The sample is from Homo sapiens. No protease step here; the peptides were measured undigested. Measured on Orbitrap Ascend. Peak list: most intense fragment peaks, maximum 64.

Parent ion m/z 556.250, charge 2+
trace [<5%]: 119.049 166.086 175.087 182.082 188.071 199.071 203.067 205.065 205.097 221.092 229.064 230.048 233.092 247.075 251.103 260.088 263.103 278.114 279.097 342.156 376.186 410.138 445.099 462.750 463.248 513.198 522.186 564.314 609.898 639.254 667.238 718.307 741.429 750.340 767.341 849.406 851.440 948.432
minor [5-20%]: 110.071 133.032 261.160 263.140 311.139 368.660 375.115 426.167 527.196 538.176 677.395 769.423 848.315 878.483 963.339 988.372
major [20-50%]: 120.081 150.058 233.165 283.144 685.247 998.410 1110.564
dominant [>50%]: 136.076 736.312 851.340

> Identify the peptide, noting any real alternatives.
IFDPTRECM
Confidence: almost certain

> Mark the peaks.
120.08 -> imm(F), 150.06 -> y1, 233.17 -> a2, 261.16 -> b2, 263.10 -> int(FD), 368.66 -> y6++, 376.19 -> b3, 639.25 -> y5, 718.31 -> y6-H2O, 736.31 -> y6, 851.34 -> y7, 998.41 -> y8
Probable second peptide in the scan: YFDSGDYNM, 2+, precursor 556.21. Ions: 311.14 -> b2, 426.17 -> b3, 513.20 -> b4, 685.25 -> b6, 848.32 -> b7